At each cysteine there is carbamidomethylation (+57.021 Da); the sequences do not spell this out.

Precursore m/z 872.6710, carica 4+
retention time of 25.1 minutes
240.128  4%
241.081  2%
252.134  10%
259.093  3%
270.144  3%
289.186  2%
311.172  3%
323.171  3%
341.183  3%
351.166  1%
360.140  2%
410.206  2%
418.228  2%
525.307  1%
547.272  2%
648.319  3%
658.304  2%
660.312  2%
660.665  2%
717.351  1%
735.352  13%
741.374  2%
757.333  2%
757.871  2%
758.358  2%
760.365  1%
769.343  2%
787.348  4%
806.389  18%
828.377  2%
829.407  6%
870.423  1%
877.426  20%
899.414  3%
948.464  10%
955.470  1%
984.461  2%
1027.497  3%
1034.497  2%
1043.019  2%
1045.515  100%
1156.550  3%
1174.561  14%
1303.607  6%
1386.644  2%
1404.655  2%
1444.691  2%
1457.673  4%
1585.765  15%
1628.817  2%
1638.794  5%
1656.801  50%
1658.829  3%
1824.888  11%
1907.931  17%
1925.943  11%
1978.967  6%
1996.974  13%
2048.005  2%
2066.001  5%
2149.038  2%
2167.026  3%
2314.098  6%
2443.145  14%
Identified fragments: 289.19 = y3 +AAK, 418.23 = y4 +E, 547.27 = y5 +E, 648.32 = y6 +T, 735.35 = y7 +S, 806.39 = y8 +A, 877.43 = y9 +A, 948.46 = y10 +A, 1045.52 = y11 +P, 1174.56 = y12 +E, 1303.61 = y13 +E, 1404.66 = y14 +T, 525.31 = b5, 741.37 = b7 +SE, 870.42 = b8 +E, 984.46 = b9 +N, 757.87 = b14(2+), 1585.77 = b15 +A, 1656.80 = b16 +A, 1824.89 = b18 +PA, 1925.94 = b19 +T, 1996.97 = b20 +A, 2314.10 = b23 +STE, 2443.15 = b24 +E, 1027.50 = y11-18, 1156.55 = y12-18, 1386.64 = y14-18, 1638.79 = b16-18, 1907.93 = b19-18, 1978.97 = b20-18, 2066.00 = b21-18, 2167.03 = b22-18, 1628.82 = a16, 241.08 = internal EE-18, 252.13 = internal PAT-18, 259.09 = internal EE, 270.14 = internal PAT, 311.17 = internal AAAP, 341.18 = internal APAT, 360.14 = internal TEE
Best hit: KAPVESEENKTTEAAAPATASTEEPAAASTEEAAK
How sure: high, 99%
Close rivals: n/a
Mods: none; Calculated mass: 3486.6486 Da; Bond coverage: 22 of 34; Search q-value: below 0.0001; Protein match: SAP domain-containing protein (SMACR_12594, A0A8S8ZLL0); Residues: 98-132; Protein's organism: Sordaria macrospora; Precursor neutral mass: 3486.655 Da

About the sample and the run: Derived from Sordaria macrospora. Conditions of this sample: strain: R19027 (wild type); genotype: wild type; genome: PRJNA391581; material: mycelium; time: 7 days; medium: BMM liquid medium; method: trypsin digestion, pH 8. The peptides result from digestion with trypsin.